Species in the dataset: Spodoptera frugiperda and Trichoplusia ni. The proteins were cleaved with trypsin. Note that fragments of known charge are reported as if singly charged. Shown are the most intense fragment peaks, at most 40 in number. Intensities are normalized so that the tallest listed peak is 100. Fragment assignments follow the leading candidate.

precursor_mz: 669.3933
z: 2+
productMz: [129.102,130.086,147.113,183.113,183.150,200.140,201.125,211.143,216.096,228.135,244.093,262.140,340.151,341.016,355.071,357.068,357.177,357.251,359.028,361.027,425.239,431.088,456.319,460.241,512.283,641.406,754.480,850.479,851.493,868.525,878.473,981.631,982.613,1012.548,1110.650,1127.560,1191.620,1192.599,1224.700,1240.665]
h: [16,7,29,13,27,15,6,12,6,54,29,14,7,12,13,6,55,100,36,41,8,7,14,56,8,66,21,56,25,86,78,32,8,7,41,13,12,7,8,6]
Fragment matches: 147.113 y1 +K; 357.251 y3 +PL; 456.319 y4 +V; 754.480 y7 +LGQ; 868.525 y8 +N; 1110.650 y10 +EL; 1224.700 y11 +N; 228.135 b2 +IN; 357.177 b3 +E; 129.102 y1-H2O; 130.086 y1-NH3; 851.493 y8-NH3; 340.151 b3-NH3; 200.140 a2; 183.150 internal PL-CO; 211.143 internal PL; 216.096 internal NE-CO; 244.093 internal NE
Sequences that fit:
* INELNLGQVPLK (0.99)
Mods: none
Formula: C60H104N16O18
Theoretical neutral mass: 1336.7715 Da
Backbone bonds with an ion: 8 of 11
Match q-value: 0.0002
Stretches of unproven order: L6-Q8, P10-L11